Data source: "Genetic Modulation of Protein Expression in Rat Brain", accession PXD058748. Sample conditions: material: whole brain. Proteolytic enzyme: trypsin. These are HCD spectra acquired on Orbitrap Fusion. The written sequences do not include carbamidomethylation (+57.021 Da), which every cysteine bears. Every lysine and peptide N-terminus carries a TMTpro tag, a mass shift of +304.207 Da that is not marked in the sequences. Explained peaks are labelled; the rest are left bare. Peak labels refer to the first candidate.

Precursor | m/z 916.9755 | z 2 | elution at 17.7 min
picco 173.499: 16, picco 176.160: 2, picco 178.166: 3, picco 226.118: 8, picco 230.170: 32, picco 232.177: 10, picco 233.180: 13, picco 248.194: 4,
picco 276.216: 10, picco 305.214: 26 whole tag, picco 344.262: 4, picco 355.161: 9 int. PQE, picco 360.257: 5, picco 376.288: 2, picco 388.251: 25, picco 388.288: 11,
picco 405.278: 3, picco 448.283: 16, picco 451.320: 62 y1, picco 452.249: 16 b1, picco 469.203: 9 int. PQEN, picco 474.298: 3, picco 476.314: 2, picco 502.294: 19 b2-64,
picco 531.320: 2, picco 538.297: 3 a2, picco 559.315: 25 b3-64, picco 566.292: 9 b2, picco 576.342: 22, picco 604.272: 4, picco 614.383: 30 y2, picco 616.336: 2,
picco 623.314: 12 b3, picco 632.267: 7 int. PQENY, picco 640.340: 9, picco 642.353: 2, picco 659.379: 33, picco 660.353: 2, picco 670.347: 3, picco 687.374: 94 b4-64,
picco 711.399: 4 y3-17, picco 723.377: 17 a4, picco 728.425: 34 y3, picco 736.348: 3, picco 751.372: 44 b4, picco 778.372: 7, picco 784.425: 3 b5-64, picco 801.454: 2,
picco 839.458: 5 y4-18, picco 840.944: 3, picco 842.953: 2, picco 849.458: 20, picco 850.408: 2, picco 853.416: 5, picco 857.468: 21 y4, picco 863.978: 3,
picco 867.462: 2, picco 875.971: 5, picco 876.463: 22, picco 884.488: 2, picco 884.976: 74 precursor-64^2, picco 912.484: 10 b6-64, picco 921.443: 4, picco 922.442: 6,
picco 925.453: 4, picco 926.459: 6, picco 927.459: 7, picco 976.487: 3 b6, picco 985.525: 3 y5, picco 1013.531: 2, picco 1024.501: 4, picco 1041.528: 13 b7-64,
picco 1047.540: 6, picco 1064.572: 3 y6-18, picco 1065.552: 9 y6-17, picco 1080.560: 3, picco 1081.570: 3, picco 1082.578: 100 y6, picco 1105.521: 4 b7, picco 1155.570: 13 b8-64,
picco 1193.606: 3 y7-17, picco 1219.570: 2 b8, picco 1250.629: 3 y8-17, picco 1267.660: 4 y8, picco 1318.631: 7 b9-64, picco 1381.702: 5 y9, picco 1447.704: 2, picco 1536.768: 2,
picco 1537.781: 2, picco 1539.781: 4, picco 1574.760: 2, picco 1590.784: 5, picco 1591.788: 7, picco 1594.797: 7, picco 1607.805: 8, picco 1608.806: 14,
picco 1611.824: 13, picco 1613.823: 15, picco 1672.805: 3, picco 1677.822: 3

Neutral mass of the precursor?
The m/z less the proton mass (1.00728), all multiplied by 2, is 1831.936 Da.

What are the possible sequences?
  M(ox)NGQPQENYK [99%]

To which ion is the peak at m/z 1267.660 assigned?
The annotation at m/z 1267.660 is y8, which stands for the last 8 residues (GQPQENYK), charge 1+.

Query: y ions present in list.
y1, y2, y3, y4, y5, y6, y8 and y9.

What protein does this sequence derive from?
Ig gamma-2A chain C region (Igg-2a, P20760), residues 258 to 267 (not unique: other genes encoding it, 5).

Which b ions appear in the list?
b1, b2, b3, b4, b6, b7 and b8.